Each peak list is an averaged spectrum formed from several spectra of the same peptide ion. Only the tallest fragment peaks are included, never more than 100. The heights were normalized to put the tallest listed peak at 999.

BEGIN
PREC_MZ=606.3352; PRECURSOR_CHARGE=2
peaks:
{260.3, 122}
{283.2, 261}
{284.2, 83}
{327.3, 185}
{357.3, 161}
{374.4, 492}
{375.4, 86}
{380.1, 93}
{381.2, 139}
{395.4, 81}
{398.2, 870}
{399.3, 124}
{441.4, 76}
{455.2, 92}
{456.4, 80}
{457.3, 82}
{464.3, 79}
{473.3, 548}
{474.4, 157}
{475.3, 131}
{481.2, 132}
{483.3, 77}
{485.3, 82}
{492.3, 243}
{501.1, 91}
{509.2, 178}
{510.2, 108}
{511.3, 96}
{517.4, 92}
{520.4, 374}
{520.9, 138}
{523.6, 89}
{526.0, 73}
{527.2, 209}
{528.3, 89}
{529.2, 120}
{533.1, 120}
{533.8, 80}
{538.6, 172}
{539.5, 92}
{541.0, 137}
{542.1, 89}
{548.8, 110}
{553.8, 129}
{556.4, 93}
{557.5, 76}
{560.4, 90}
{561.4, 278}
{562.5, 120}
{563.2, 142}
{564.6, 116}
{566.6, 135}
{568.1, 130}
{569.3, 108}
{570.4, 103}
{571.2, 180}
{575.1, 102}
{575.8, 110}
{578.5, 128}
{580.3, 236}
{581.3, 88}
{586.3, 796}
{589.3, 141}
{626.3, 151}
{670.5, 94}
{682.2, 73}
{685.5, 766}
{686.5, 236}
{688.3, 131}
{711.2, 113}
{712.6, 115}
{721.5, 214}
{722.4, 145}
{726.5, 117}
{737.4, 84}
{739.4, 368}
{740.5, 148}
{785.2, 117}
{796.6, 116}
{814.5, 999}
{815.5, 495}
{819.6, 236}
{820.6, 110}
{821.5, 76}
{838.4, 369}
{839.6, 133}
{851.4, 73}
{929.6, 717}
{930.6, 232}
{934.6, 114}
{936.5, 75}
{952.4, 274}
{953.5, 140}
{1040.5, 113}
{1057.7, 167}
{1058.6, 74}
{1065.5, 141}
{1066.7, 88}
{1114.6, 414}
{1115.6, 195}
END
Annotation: 260.3 y2 +IK, 374.4 y3 +N, 473.3 y4 +V, 586.3 y5 +L, 685.5 y6 +V, 814.5 y7 +E, 929.6 y8 +D, 1057.7 y9 +Q, 1114.6 y10 +G, 283.2 b3 +PGQ, 398.2 b4 +D, 527.2 b5 +E, 626.3 b6 +V, 739.4 b7 +L, 838.4 b8 +V, 952.4 b9 +N, 1065.5 b10 +I, 380.1 b4-H2O, 381.2 b4-NH3, 509.2 b5-H2O, 375.4 y3+i, 399.3 b4+i, 474.4 y4+i, 528.3 b5+i, 686.5 y6+i, 740.5 b7+i, 815.5 y7+i, 839.6 b8+i, 930.6 y8+i, 953.5 b9+i, 1058.6 y9+i, 1066.7 b10+i, 1115.6 y10+i
Likeliest peptide: PGQDEVLVNIK
Probability correct: 99%
Close rivals: none found
Modifications: none
Molecular formula: C53H90N14O18
Calculated monoisotopic mass: 1210.6558 Da
Intensity explained: 56%
Bonds covered: 10 of 10
Protein match: Alcohol dehydrogenase (adh1, P00332)
Protein positions: 31-41
Protein's organism: Schizosaccharomyces pombe
Order not shown by the fragments: none

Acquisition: The sample under study is from Schizosaccharomyces pombe. Fragmentation by CID. The fragment scans are low resolution (about ±0.5 m/z).